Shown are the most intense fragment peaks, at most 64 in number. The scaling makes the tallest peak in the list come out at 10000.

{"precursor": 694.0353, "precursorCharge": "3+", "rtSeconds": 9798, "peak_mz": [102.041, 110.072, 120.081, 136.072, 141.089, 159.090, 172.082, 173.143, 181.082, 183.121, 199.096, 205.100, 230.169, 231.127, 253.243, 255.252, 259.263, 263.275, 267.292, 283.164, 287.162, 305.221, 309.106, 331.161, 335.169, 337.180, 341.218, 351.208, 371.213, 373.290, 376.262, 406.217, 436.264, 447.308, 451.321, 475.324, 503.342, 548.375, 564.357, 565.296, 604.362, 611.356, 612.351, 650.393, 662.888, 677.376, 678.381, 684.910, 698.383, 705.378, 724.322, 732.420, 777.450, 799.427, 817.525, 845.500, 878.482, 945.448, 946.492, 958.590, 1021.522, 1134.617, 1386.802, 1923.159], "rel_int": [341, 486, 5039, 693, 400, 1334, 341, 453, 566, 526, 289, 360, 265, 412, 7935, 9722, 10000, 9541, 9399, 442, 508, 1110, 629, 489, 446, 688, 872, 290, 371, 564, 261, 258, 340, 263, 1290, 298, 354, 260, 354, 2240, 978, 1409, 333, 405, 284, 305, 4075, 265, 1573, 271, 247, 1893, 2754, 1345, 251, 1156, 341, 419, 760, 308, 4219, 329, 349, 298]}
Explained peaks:
- 120.08: imm F
- 451.32: y_1
- 565.30: b_2
- 611.36: y_2
- 650.39: a_3
- 678.38: b_3
- 698.38: y_3
- 777.45: b_4
- 799.43: y_4
- 946.49: y_5
- 1021.52: b_6
- 1134.62: b_7
Best match: [TMTpro]-MELVEDIFTSC[Carbamidomethyl]K[TMTpro] [high]
Molecular formula: C79[13C]14H152N16[15N]4O28S2
Measured neutral mass: 2079.084 Da
Specificity: one end was not made by the enzyme

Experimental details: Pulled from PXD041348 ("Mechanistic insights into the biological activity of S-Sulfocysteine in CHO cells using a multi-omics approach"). Origin (species): Cricetulus griseus. Recorded for this sample: run type: fraction series; strain: CHO-K1 GS; material: cells; extract: tryptic peptides, high pH reversed-phase fraction; fraction: fraction 3. Cleavage enzyme: trypsin. Measured on timsTOF Pro.